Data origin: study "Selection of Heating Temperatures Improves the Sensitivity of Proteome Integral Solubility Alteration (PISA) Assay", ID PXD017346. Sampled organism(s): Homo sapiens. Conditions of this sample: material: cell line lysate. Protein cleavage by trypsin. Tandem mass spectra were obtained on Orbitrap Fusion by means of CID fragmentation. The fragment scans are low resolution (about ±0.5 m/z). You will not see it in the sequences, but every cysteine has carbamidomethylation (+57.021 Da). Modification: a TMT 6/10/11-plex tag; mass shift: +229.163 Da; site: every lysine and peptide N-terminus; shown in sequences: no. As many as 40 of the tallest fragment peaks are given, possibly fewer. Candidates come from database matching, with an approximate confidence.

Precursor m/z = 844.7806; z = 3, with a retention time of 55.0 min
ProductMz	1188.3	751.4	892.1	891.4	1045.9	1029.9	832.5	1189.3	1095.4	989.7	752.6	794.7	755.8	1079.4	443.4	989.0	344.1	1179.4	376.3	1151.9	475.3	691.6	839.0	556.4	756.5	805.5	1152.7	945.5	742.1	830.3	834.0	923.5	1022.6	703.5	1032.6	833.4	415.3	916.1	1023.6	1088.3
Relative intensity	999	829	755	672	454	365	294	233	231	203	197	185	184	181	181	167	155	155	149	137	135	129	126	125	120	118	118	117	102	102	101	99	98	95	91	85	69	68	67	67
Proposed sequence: NVIFEISPTEEVGDFEVK with a sodium ion in place of a proton (+21.982 Da) (unlocalised), 90%
Protein match: Ras GTPase-activating-like protein IQGAP1 (IQGAP1, P46940)
Protein positions: 1587-1604
Taxon: Homo sapiens
Observed mass: 2531.320 Da
Fragment matches: 376.3 -> y1, 475.3 -> y2, 751.4 -> y4, 923.5 -> y6, 1022.6 -> y7, 1151.9 -> y8, 794.7 -> y12++, 989.0 -> y15++, 1045.9 -> y16++, 1095.4 -> y17++, 344.1 -> b1, 443.4 -> b2, 556.4 -> b3, 703.5 -> b4, 832.5 -> b5, 945.5 -> b6, 1032.6 -> b7, 691.6 -> b10++, 755.8 -> b11++, 805.5 -> b12++, 834.0 -> b13++, 891.4 -> b14++, 1029.9 -> b16++, 1079.4 -> b17++, 742.1 -> y11-H2O++, 415.3 -> a2, 839.0 -> precursor-H2O+++, 752.6 -> y4 isotope, 833.4 -> b5 isotope, 1023.6 -> y7 isotope, 1152.7 -> y8 isotope